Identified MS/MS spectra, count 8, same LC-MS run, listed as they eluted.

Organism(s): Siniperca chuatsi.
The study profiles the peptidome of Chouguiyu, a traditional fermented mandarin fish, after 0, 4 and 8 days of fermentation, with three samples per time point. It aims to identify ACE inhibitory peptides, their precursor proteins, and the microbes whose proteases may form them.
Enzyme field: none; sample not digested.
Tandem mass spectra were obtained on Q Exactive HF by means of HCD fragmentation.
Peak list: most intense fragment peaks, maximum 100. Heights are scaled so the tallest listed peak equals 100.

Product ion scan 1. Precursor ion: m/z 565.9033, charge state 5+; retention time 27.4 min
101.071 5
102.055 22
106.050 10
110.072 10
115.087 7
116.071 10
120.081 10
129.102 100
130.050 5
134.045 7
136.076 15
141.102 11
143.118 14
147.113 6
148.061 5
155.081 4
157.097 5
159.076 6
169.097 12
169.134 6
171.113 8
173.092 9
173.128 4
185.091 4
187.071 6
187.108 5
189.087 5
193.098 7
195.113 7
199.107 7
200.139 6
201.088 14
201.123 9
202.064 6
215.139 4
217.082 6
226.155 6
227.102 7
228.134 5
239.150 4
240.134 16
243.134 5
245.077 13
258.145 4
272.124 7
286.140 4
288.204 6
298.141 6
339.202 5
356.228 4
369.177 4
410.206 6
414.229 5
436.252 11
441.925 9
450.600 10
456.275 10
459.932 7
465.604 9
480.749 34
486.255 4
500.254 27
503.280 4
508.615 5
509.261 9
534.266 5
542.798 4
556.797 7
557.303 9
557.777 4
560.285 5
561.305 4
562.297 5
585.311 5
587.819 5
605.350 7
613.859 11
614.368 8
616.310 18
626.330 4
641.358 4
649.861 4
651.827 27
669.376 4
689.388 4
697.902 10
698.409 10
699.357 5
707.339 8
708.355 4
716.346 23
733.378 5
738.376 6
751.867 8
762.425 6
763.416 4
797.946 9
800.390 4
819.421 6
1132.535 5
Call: KQVKKEVKEEPAEAVGDWRKNIED 0.90
Source protein: Troponin I (B9VJM2)
Neutral mass: 2824.480 Da
Ion assignments: y1 at 134.045, y7^2+ at 480.749, y9 at 1132.535, y10^2+ at 616.310, y11^2+ at 651.827, y12^2+ at 716.346, y13^2+ at 751.867, y14^2+ at 800.390, b3 at 356.228, b10^2+ at 613.859, b11^3+ at 441.925, b12^2+ at 697.902, b12^3+ at 465.604, b13^2+ at 762.425, b13^3+ at 508.615, b14^2+ at 797.946, y2-18 at 245.077, y12-18^2+ at 707.339, b2-18 at 239.150, b2-17 at 240.134, b2-18^2+ at 120.081, b3-17 at 339.202, b10-17^2+ at 605.350, b12-17^2+ at 689.388, precursor-18^5+ at 562.297, internal-AVG at 228.134, internal-AEA at 272.124, internal-EPA at 298.141, internal-PAEA at 369.177, internal-EVKE at 486.255, imm(Q) at 101.071, imm(E) at 102.055, b12^2+ 13C at 698.409

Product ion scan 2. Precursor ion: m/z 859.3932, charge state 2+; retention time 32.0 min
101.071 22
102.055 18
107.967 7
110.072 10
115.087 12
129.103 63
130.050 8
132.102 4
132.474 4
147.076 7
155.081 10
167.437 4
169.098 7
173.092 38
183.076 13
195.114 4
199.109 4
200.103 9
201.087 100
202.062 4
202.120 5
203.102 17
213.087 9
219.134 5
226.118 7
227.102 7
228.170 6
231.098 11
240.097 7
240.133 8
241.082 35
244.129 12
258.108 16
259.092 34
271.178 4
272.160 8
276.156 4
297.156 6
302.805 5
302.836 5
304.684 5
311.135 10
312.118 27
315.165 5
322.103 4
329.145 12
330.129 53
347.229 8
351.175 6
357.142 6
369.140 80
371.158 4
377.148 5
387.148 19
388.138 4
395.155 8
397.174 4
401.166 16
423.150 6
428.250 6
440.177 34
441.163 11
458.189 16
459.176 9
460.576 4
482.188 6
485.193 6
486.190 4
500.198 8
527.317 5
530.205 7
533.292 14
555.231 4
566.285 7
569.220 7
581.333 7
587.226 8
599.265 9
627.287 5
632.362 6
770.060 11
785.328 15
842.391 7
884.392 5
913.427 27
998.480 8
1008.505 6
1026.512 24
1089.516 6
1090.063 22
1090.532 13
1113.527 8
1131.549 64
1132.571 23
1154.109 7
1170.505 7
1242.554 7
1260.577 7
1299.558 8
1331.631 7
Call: EEQAEPDGTEVADKIS 0.99
Neutral mass: 1716.772 Da
Ion assignments: y2 at 219.134, y3 at 347.229, y5 at 533.292, y6 at 632.362, y11 at 1131.549, y11^2+ at 566.285, y12 at 1260.577, y13 at 1331.631, b2 at 259.092, b3 at 387.148, b4 at 458.189, b5 at 587.226, y11-18 at 1113.527, b2-18 at 241.082, b3-18 at 369.140, b4-18 at 440.177, b4-17 at 441.163, b5-18 at 569.220, a1 at 102.055, a2 at 231.098, internal-EQA-18 at 311.135, internal-ADK at 315.165, internal-EQA at 329.145, internal-PDGT at 371.158, internal-ADKI at 428.250, internal-PDGTE at 500.198, internal-PDGTEV at 599.265, imm(Q) at 101.071

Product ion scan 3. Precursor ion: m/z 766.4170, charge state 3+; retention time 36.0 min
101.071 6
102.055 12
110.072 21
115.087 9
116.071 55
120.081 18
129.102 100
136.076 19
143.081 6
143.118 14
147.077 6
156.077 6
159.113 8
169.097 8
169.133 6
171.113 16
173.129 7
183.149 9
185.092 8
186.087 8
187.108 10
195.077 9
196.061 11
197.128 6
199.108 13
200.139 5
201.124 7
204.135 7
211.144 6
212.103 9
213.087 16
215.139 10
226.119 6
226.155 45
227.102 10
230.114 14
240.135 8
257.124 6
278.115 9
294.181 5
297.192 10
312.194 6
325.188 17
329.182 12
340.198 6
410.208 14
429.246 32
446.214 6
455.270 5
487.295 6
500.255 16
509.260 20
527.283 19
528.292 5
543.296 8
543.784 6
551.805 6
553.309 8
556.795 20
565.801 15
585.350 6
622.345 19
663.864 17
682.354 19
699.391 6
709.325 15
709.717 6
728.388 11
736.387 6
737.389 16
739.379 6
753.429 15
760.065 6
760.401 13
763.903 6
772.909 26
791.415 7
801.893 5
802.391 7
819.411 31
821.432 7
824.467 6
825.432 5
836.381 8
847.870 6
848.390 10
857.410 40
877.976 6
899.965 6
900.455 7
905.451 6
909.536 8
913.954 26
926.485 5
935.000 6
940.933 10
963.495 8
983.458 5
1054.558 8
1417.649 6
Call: RVAPEEHPTLLTEAPLNPKAN 0.99
Source protein: Skeletal muscle alpha-actin (Q6TKP3)
Neutral mass: 2296.229 Da
Ion assignments: y4 at 429.246, y5 at 543.296, y7 at 753.429, y8 at 824.467, y10 at 1054.558, b5 at 553.309, b6 at 682.354, b7 at 819.411, b7^2+ at 410.208, b9^2+ at 509.260, b10^2+ at 565.801, b11^2+ at 622.345, b13^2+ at 737.389, b14^2+ at 772.909, b15^2+ at 821.432, b16^2+ at 877.976, b17^2+ at 935.000, y2-18 at 186.087, b2-17^2+ at 120.081, b7-17 at 802.391, b9-18^2+ at 500.255, b10-18^2+ at 556.795, b12-18^2+ at 663.864, b13-18^2+ at 728.388, b14-18^2+ at 763.903, b17-17^2+ at 926.485, a7 at 791.415, precursor-18^3+ at 760.401, internal-PTL-18 at 294.181, internal-PKA at 297.192, internal-PTL at 312.194, internal-PLN at 325.188, internal-NPK at 340.198, imm(E) at 102.055, imm(H) at 110.072

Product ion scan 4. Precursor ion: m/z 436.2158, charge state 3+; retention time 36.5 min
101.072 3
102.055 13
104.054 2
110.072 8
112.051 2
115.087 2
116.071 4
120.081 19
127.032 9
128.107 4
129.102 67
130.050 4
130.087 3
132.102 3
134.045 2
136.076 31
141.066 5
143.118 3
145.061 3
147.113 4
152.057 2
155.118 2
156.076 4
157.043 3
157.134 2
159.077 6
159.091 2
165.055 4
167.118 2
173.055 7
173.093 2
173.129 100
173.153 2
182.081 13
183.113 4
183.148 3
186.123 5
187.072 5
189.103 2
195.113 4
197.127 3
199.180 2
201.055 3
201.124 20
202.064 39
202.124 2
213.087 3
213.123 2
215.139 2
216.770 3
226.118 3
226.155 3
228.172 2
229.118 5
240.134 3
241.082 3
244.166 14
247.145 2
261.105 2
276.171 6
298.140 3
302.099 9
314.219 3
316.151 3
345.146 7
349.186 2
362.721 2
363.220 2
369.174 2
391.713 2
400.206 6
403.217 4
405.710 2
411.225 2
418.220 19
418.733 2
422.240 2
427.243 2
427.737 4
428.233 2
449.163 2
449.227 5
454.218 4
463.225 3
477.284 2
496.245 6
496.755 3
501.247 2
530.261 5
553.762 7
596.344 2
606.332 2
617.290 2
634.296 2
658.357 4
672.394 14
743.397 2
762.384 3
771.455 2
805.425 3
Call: SLDGEFKGKYY 0.99
Source protein: creatine kinase (C7ASM1)
Neutral mass: 1305.626 Da
Ion assignments: y1 at 182.081, y2 at 345.146, y4 at 530.261, y5 at 658.357, y6 at 805.425, y6^2+ at 403.217, y8^2+ at 496.245, y9^2+ at 553.762, b2 at 201.124, b3 at 316.151, b2-18 at 183.113, b3-18 at 298.140, a2 at 173.129, internal-DGE at 302.099, internal-KGK at 314.219, internal-GKY at 349.186, internal-KGKY at 477.284, imm(E) at 102.055, imm(F) at 120.081, imm(Y) at 136.076

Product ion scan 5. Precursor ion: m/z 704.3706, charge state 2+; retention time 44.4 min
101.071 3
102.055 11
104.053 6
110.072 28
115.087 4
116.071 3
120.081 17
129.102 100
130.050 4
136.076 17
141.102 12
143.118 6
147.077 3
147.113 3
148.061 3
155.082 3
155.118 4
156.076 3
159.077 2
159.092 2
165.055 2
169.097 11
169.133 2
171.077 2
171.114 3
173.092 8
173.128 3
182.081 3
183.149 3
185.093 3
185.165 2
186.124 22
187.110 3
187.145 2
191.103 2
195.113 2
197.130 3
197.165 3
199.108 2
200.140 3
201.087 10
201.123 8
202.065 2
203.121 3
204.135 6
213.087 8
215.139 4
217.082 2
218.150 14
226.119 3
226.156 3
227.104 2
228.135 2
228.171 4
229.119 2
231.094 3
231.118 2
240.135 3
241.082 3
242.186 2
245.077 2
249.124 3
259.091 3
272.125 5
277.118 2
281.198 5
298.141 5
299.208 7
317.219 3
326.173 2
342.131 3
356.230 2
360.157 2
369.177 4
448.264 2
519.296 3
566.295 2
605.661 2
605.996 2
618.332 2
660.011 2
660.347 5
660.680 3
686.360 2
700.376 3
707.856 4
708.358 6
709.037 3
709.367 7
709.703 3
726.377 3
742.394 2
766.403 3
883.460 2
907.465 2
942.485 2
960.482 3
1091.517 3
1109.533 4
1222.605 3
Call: GKIGADEFAAMVKA 0.99
Source protein: Parvalbumin (D2KQG1)
Neutral mass: 1406.727 Da
Ion assignments: y2 at 218.150, y3 at 317.219, y4 at 448.264, y5 at 519.296, y11 at 1109.533, y12 at 1222.605, b2 at 186.124, b3 at 299.208, b4 at 356.230, b10 at 960.482, b11 at 1091.517, y2-18 at 200.140, y2-17 at 201.123, b2-17 at 169.097, b3-18 at 281.198, imm(E) at 102.055, imm(M) at 104.053, imm(F) at 120.081

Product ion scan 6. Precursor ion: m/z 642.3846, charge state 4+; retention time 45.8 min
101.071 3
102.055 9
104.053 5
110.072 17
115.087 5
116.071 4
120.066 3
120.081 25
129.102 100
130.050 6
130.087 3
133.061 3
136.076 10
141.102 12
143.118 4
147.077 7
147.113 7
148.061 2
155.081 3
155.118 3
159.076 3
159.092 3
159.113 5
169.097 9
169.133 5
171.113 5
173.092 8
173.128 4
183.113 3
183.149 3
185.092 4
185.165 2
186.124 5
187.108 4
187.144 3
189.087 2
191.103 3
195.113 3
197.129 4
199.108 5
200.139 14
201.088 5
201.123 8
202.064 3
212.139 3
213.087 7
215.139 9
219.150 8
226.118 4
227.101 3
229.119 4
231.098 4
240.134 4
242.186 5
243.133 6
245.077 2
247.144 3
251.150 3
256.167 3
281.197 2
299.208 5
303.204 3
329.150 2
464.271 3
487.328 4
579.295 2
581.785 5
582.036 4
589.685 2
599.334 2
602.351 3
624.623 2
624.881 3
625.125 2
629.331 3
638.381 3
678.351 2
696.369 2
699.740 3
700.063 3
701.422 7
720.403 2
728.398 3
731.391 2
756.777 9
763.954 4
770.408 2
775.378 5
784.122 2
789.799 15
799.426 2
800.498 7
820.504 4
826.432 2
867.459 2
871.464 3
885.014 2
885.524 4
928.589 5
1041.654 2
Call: AKVGKADKEIEDLKIKVVDLAGVK 0.99
Source protein: Troponin I (B9VJM2)
Neutral mass: 2565.509 Da
Ion assignments: y1 at 147.113, y3 at 303.204, y5 at 487.328, y6 at 602.351, y7 at 701.422, y8 at 800.498, y9 at 928.589, y10 at 1041.654, y14^2+ at 763.954, y15^2+ at 820.504, y16^2+ at 885.014, y21^3+ at 756.777, y22^3+ at 789.799, y23^4+ at 624.623, b2 at 200.139, b3 at 299.208, b9^2+ at 464.271, b16^3+ at 589.685, y1-18 at 129.102, y1-17 at 130.087, b2-17 at 183.113, b3-18 at 281.197, b3-18^2+ at 141.102, imm(E) at 102.055, y16^2+ 13C at 885.524

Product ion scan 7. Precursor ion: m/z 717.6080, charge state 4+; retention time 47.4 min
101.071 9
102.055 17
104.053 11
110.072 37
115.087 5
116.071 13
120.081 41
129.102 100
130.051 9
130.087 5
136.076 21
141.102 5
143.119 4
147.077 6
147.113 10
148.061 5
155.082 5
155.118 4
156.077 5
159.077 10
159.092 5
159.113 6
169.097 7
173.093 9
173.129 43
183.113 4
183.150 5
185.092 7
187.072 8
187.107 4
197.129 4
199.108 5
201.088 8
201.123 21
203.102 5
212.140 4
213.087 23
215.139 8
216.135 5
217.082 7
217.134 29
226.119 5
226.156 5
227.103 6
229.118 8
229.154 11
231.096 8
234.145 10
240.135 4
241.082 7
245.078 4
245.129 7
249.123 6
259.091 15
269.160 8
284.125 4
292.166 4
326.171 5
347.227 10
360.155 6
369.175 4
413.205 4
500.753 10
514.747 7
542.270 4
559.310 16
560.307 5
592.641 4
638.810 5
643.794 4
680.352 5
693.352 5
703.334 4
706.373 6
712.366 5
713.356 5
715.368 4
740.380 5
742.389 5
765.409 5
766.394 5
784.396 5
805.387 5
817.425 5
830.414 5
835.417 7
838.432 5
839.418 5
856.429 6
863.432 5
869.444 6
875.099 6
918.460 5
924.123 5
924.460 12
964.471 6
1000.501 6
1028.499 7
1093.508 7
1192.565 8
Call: PFGNTHNNFKLNYKVEEEFPDLSK 0.99
Source protein: creatine kinase (C7ASM1)
Neutral mass: 2866.403 Da
Ion assignments: y1 at 147.113, y2 at 234.145, y3 at 347.227, y5 at 559.310, y6 at 706.373, y7 at 835.417, y8 at 964.471, y9 at 1093.508, y19^3+ at 784.396, y22^3+ at 875.099, y23^3+ at 924.123, b2 at 245.129, y1-18 at 129.102, y1-17 at 130.087, y2-18 at 216.135, a2 at 217.134, precursor-17^4+ at 713.356, internal-PDL at 326.171, internal-FPD at 360.155, internal-PDLS at 413.205, imm(E) at 102.055, imm(H) at 110.072, imm(F) at 120.081, imm(Y) at 136.076, y23^3+ 13C at 924.460

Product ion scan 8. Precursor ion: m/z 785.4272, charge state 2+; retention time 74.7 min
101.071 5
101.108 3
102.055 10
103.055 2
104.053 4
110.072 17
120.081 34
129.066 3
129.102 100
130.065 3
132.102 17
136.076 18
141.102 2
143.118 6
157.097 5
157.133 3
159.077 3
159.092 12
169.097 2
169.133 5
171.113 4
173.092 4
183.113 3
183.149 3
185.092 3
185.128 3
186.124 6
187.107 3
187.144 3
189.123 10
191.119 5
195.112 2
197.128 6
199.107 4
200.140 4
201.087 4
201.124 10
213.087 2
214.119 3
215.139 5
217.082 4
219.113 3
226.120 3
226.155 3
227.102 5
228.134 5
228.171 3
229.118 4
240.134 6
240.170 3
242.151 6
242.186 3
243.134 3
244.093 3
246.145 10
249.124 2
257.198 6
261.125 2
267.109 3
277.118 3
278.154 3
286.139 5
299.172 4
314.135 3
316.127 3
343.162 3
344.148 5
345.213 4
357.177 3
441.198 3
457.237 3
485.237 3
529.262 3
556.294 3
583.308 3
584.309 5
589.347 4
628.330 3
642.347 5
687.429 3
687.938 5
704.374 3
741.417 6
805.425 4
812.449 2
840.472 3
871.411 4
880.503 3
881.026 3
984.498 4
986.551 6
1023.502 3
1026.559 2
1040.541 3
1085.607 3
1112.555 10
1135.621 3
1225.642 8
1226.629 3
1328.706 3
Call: GAIGDAVGKIDDLVGGL 0.99
Source protein: Alpha-hemoglobin A (A0EM53)
Neutral mass: 1568.840 Da
Ion assignments: y1 at 132.102, y2 at 189.123, y3 at 246.145, y4 at 345.213, y10 at 986.551, y14 at 1328.706, b2 at 129.066, b3 at 242.151, b4 at 299.172, b6 at 485.237, b7 at 584.309, b12 at 1112.555, b13 at 1225.642, y2-18 at 171.113, y3-18 at 228.134, a2 at 101.071, a6 at 457.237, imm(K) at 101.108